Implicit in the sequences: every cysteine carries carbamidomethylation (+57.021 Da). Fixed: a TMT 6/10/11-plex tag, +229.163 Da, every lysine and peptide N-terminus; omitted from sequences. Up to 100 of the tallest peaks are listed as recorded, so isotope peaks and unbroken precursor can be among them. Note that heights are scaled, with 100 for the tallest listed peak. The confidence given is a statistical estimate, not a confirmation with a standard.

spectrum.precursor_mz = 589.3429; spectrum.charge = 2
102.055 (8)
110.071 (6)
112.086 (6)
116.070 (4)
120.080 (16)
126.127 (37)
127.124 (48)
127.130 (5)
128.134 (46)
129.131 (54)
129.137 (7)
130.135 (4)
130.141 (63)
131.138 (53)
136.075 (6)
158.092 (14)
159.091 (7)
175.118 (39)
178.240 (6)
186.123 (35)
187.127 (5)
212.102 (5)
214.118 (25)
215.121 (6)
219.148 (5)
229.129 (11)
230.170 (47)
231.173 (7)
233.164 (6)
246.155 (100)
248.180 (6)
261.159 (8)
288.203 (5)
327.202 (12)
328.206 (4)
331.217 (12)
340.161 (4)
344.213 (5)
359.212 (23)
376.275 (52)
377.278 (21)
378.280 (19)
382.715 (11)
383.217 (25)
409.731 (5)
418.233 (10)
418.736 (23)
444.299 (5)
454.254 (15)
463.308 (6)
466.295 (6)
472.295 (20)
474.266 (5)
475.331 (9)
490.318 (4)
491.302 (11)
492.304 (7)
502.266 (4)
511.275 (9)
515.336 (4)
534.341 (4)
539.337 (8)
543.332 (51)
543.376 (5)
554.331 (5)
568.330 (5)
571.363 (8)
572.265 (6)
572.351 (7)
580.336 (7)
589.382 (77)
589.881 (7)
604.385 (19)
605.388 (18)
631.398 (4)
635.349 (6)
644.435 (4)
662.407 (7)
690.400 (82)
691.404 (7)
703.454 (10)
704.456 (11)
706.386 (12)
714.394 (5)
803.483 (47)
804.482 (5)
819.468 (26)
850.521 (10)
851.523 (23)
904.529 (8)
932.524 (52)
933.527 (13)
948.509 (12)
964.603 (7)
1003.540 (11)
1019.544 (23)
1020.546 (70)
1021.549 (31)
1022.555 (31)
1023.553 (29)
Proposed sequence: ELAFLEAR - 0.99
Modifications: only the fixed ones; Chemical formula: C51[13C]4H89N12[15N]O15; Error: +0.6 ppm; Explained intensity: 54%; Backbone bonds with an ion: 7 of 7; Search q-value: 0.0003; From protein: ethanolamine-phosphate cytidylyltransferase (PCYT2, A0ABI7YHN7); Residues: 345-352; Species: Felis catus; Neutral mass: 1176.671 Da
Ions assigned:
m/z 246.155: y2+
m/z 690.400: b4+
m/z 130.141: reporter
m/z 129.131: reporter
m/z 131.138: reporter
m/z 932.524: b6+
m/z 543.332: b3+
m/z 127.124: reporter
m/z 230.170: intact tag
m/z 803.483: b5+
m/z 128.134: reporter
m/z 175.118: y1+
m/z 126.127: reporter
m/z 819.468: y7+
m/z 359.212: b1+
m/z 472.295: b2+
m/z 120.080: immonium F
m/z 158.092: y1-NH3+
m/z 933.527: b6+ iso1
m/z 706.386: y6+
m/z 331.217: a1+
m/z 229.129: y2-NH3+
m/z 102.055: immonium E
m/z 261.159: FL internal
m/z 904.529: a6+
m/z 662.407: a4+
m/z 691.404: b4+ iso1
m/z 231.173: intact tag iso1
m/z 580.336: p-H2O++
m/z 129.137: reporter
m/z 233.164: FL-CO internal
m/z 635.349: y5+
m/z 112.086: immonium R-NH3
m/z 127.130: reporter
m/z 444.299: a2+
m/z 804.482: b5+ iso1
m/z 515.336: a3+
m/z 130.135: reporter

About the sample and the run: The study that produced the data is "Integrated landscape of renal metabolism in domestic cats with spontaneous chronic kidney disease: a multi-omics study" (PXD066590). The sample was prepared from Felis catus. Recorded for this sample: material: kidney cortex. Protease used: trypsin. Tandem mass spectra were obtained on Orbitrap Fusion Lumos.